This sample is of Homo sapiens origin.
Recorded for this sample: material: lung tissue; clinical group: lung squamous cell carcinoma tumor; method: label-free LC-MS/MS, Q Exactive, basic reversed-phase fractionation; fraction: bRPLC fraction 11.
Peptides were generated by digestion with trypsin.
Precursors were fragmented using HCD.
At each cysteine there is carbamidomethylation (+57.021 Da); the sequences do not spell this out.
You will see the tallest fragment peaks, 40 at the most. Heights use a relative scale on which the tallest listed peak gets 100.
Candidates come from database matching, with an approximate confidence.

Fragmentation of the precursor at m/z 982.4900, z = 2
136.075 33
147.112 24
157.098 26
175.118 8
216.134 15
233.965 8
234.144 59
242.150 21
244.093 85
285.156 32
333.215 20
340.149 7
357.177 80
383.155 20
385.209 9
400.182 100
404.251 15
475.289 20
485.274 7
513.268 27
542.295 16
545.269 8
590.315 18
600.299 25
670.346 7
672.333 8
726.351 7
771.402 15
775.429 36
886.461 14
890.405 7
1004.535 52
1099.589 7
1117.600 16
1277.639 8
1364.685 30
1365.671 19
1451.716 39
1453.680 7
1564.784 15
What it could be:
1. [Carbamyl]-LQDLSSCITQGKDAAVSK: 99%
Modified residues: carbamylation on the N-terminus
Monoisotopic mass: 1962.9681 Da
Mass error: -1.3 ppm
Source protein: Protein PML (PML, P29590)
Location: 383-400
Order taken from the database: C7-I8, T9-Q10, G11-K12
Peak assignments:
136.075 33 none
147.112 24 y1
157.098 26 b1
175.118 8 none
216.134 15 y2-H2O
233.965 8 none
234.144 59 y2
242.150 21 int. AAV
244.093 85 int. QD
285.156 32 b2
333.215 20 y3
340.149 7 none
357.177 80 int. QDL
383.155 20 b3-NH3
385.209 9 none
400.182 100 b3
404.251 15 y4
475.289 20 y5
485.274 7 a4
513.268 27 b4
542.295 16 none
545.269 8 none
590.315 18 y6
600.299 25 b5
670.346 7 none
672.333 8 none
726.351 7 y14++
771.402 15 none
775.429 36 y8
886.461 14 y9-NH3
890.405 7 none
1004.535 52 y10
1099.589 7 none
1117.600 16 none
1277.639 8 y12
1364.685 30 y13
1365.671 19 none
1451.716 39 y14
1453.680 7 none
1564.784 15 y15